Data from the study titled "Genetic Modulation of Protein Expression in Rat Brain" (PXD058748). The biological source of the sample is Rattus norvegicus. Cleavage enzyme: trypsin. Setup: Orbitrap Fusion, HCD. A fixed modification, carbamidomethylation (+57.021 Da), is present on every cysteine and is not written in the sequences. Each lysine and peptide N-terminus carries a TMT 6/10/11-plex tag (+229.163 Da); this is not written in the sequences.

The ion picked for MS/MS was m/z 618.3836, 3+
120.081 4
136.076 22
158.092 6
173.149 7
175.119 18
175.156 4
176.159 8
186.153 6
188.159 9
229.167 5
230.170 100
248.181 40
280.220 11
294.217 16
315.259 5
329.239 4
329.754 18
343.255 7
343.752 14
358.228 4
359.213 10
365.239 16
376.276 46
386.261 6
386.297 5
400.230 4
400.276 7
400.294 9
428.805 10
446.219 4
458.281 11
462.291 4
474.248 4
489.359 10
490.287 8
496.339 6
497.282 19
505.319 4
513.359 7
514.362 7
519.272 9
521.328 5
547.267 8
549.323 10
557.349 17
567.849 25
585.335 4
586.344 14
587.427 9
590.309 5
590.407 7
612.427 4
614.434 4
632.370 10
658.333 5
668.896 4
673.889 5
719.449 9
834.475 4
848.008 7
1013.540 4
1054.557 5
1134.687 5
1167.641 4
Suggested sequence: KVLGYDETIK
How sure: firm
Modifications: only the fixed ones | Chemical formula: C77[13C]12H148N15[15N]3O23 | Bond coverage: 9 of 9 | Observed mass: 1852.129 Da
Interpreted peaks:
ion	m/z
Imm-Y	136.076
tag ion	230.170
b1++	294.217
b2++	343.752
y1	376.276
b3++	400.294
b4++	428.805
y2	489.359
y7-NH3++	519.272
b6++	567.849
b1	587.427
y3	590.407
b7++	632.370
b8-H2O++	673.889
y4	719.449
y5	834.475
y7	1054.557
b6	1134.687
y8	1167.641